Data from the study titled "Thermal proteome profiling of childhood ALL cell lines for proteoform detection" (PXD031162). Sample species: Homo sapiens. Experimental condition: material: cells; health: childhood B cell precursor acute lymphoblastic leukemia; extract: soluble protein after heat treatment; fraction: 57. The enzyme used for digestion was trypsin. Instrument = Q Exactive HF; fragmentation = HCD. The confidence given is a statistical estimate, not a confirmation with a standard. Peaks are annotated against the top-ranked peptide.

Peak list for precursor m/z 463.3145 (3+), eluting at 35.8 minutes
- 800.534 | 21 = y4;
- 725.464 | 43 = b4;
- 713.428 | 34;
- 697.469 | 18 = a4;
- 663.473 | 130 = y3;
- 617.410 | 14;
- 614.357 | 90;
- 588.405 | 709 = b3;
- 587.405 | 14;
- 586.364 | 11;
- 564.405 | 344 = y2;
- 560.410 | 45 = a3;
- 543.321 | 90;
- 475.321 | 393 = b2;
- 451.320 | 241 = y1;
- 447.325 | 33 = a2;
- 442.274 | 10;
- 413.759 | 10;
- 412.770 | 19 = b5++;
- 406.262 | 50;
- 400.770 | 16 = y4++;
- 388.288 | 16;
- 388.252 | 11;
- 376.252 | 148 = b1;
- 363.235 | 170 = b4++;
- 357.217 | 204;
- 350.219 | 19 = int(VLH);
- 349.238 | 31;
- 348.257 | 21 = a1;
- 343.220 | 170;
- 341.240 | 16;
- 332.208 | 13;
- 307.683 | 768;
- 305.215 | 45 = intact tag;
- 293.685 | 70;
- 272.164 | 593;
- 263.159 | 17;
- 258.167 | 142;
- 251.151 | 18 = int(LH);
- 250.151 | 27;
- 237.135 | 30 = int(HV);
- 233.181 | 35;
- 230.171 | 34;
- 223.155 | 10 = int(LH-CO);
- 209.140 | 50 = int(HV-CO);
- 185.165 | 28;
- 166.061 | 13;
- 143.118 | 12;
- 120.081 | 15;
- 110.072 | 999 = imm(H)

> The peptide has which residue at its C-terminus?
Lysine, K.

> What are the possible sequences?
* [+304.2071]-AVLHVLK[+304.2071] | 99%

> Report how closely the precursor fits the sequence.
The calculated m/z equals 463.3142; accordingly, the error equals +0.6 ppm.

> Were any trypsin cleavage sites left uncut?
None.

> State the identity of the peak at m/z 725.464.
The peak at m/z 725.464 belongs to b4, i.e. the first 4 residues (AVLH), charge 1+.